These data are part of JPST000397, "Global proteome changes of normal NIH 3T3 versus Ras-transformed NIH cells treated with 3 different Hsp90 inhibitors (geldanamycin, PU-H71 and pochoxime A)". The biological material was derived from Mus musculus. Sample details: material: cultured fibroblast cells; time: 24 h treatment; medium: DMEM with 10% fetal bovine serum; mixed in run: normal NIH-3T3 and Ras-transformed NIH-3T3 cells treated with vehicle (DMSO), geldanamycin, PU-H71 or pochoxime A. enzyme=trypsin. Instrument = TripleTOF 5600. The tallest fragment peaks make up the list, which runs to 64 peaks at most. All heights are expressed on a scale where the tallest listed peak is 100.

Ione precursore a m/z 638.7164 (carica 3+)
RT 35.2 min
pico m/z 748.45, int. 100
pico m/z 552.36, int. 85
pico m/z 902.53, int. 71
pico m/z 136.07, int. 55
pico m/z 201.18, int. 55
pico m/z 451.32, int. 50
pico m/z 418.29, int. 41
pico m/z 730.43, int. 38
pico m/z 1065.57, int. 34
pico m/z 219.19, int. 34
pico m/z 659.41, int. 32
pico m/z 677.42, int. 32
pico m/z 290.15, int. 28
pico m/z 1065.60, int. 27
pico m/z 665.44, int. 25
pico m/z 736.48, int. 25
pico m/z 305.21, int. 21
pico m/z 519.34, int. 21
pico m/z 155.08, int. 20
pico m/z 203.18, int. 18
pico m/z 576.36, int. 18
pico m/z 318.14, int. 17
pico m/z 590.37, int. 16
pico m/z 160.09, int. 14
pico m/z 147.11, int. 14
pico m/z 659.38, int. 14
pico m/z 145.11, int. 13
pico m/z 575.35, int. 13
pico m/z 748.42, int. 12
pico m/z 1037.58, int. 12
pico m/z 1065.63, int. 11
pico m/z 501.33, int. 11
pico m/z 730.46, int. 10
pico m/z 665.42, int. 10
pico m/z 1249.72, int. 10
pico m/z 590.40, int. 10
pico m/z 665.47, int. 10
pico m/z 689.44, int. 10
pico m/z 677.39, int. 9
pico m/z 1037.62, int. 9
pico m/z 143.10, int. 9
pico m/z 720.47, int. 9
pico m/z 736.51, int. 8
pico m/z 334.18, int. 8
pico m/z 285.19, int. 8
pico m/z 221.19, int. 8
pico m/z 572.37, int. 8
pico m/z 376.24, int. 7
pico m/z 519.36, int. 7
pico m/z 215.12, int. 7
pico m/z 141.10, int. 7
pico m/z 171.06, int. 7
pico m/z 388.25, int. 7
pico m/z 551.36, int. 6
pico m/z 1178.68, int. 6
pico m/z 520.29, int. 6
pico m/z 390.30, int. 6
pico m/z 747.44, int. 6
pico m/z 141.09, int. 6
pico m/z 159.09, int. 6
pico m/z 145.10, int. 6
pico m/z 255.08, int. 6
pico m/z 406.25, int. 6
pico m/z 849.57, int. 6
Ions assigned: 748.45 (b5+) | 552.36 (y2+) | 902.53 (b7+) | 136.07 (immonium Y) | 451.32 (y1+) | 418.29 (b1+) | 730.43 (b5-H2O+) | 1065.57 (b8+) | 659.41 (b4-H2O+) | 677.42 (b4+) | 665.44 (y3+) | 736.48 (y4+) | 305.21 (tag ion) | 519.34 (b2+) | 155.08 (int PG) | 318.14 (int PGY) | 590.37 (b3+) | 575.35 (y8-NH3++) | 501.33 (b2-H2O+) | 1249.72 (b10+) | 334.18 (int GYL) | 572.37 (b3-H2O+) | 1178.68 (b9+) | 390.30 (a1+) | 849.57 (y5+)
Shortlist: {"(itraq8)-LTASAPGYLAITK(itraq8)": "99%"}
PTMs: an iTRAQ 8-plex tag on the N-terminus and an iTRAQ 8-plex tag on K13 | Mass error: -9.1 ppm | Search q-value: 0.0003